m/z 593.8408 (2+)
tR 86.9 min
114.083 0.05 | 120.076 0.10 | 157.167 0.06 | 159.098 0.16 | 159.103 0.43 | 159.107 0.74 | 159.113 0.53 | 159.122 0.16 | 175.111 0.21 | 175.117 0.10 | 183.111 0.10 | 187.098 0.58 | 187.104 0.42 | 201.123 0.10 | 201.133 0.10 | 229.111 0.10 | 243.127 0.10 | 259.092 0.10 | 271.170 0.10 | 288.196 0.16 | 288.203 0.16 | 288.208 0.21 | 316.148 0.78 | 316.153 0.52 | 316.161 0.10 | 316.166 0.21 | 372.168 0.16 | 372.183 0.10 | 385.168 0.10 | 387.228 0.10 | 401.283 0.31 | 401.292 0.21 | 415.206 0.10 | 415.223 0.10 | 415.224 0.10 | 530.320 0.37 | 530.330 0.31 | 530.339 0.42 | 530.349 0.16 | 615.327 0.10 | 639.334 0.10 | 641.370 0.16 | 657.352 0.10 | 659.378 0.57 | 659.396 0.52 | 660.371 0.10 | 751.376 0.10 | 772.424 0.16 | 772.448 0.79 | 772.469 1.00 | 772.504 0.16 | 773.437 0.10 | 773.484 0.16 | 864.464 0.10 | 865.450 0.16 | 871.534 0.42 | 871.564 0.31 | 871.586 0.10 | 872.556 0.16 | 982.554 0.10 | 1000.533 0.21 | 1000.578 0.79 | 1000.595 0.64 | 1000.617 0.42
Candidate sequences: {"SVEVLEELLR": "99%"}
Modifications: none
Elemental formula: C52H91N13O18
Theoretical neutral mass: 1185.6605 Da
Error: +5.5 ppm
Protein: Pyruvate kinase (CHLRE_12g533550v5, A8IVR6)
Residues the ladder does not order: S1-V2
Assigned peaks: {"y6": 772.448, "y8": 1000.578, "b3": 316.148, "y5": 659.378, "a2": 159.113, "b2": 187.104, "y7": 871.534, "y3": 401.283, "y4": 530.330, "y2": 288.203, "y5-18": 641.370, "y1": 175.117, "b4": 415.223, "b6-18": 639.334, "b6": 657.352, "y8-18": 982.554}

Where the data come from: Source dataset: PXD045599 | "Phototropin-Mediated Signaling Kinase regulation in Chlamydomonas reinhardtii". The analysed material came from Chlamydomonas reinhardtii. Proteins were subjected to digestion with trypsin. Spectrometer: TripleTOF 5600.